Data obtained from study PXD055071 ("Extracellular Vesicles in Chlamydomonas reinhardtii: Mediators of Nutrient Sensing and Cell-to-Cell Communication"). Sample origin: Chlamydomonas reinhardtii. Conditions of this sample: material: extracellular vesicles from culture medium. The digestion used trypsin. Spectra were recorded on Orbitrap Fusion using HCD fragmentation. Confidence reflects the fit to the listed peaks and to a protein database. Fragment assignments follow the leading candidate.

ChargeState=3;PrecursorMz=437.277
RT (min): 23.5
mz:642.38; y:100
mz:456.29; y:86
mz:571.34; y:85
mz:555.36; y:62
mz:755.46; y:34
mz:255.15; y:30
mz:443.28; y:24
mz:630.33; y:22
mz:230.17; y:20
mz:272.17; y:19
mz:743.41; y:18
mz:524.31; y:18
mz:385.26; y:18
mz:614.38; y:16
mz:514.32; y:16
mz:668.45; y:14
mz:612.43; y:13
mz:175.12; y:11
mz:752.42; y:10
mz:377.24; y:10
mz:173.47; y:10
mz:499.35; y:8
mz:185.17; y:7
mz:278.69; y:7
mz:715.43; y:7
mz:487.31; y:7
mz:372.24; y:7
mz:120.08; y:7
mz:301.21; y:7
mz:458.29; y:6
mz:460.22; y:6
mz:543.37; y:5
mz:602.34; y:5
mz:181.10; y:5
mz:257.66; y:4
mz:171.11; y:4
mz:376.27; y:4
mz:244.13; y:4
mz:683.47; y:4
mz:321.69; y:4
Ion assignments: y1 +R (175.12) | y2 +P (272.17) | y3 +L (385.26) | y4 +A (456.29) | y5 +V (555.36) | y6 +L (668.45) | b1 +(tmt)-A (301.21) | b2 +A (372.24) | b3 +A (443.28) | b4 +A (514.32) | b5 +G (571.34) | b6 +A (642.38) | b7 +L (755.46) | y2-NH3 (255.15) | a6 (614.38) | int VA (171.11) | cleaved tag (230.17)
Peptide matches: {"(tmt)-AAAAGALVALPR": 0.99}
Mods: a TMT 6/10/11-plex tag on the N-terminus; Theoretical neutral mass: 1308.8081 Da; Protein: Uncharacterized protein (CHLRE_10g432450v5, A0A2K3D9Y6); Protein's organism: Chlamydomonas reinhardtii; Neutral mass: 1308.809 Da